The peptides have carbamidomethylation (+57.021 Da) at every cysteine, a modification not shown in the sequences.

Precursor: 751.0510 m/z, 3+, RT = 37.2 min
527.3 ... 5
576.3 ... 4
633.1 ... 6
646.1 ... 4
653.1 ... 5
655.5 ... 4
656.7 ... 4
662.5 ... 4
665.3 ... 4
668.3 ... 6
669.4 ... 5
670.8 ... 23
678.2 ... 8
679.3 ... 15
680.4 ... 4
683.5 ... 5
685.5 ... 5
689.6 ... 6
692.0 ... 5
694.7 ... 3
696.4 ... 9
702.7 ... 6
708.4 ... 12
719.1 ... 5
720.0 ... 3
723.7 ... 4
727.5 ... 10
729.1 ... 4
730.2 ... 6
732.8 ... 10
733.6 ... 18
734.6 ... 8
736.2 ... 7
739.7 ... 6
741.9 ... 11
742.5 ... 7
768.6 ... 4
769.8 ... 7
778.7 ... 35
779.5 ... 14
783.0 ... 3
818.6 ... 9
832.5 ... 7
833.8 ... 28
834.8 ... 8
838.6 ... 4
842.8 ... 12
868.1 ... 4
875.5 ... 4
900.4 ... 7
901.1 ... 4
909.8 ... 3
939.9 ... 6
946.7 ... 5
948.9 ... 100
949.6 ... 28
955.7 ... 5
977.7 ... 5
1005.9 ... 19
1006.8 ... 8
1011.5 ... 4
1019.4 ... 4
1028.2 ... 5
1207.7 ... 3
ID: AGLNPDQPPKTWQELAADTAK (very strong)
PTMs: none; Error: +1.4 ppm; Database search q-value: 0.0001; Measured neutral mass: 2250.131 Da
Peaks accounted for: 576.3: y6+, 670.8: y18+++, 679.3: b7-NH3+, 680.4: b7-NH3+ iso1, 696.4: b7+, 708.4: b13-H2O++ or y19+++, 727.5: y20+++, 778.7: y14++, 818.6: y8+, 833.8: y15-H2O++ or y15-NH3++, 842.8: y15++, 948.9: y17++, 1005.9: y18++

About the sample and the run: Peptides were produced with trypsin as the protease. For these measurements the instrument was LTQ Orbitrap Elite and fragmentation was done by CID. Fragments were measured at unit resolution, so match them within 0.5 m/z.